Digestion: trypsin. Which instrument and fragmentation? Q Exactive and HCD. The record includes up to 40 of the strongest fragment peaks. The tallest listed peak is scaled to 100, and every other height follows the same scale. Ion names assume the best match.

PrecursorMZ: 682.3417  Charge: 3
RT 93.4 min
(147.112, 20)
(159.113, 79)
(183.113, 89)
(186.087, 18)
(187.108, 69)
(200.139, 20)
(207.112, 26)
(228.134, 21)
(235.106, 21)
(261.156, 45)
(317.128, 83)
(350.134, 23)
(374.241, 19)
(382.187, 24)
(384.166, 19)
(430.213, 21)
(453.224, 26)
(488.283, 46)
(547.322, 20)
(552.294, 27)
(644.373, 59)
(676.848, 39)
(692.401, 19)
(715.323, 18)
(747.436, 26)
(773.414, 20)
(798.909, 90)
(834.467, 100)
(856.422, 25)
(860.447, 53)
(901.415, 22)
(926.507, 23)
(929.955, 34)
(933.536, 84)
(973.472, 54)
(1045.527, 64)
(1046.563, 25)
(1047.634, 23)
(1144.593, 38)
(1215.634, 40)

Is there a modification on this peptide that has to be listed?
No reportable modification.

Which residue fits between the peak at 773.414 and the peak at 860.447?
Gap of 87.033 observed, consistent with residue mass 87.032 for serine (S).

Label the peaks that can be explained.
147.112,y1 +K
261.156,y2 +N
374.241,y3 +L
488.283,y4 +N
644.373,y6 +GV
773.414,y7 +E
860.447,y8 +S
1045.527,y10 +GQ
1144.593,y11 +V
1215.634,y12 +A
676.848,y13^2 +H
798.909,y15^2 +PF
856.422,y16^2 +D
929.955,y17^2 +F
973.472,y18^2 +S
187.108,b2 +VS
901.415,b8
159.113,a2
186.087,internal-GQ
200.139,internal-NL-CO
207.112,internal-SF-CO
228.134,internal-NL
235.106,internal-SF
350.134,internal-SFD
382.187,internal-PFH
453.224,internal-PFHA
552.294,internal-PFHAV

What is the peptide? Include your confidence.
VSFDPFHAVGQSEGVNLNK (high)

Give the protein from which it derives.
Uncharacterized protein (NEMVEDRAFT_v1g239742, A7RPB9), residues 118 to 136.

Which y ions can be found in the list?
y1, y2, y3, y4, y6, y7, y8, y10, y11, y12, y13, y15, y16, y17 and y18.

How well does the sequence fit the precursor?
By calculation the m/z is 682.3411, which means an error of +0.9 ppm.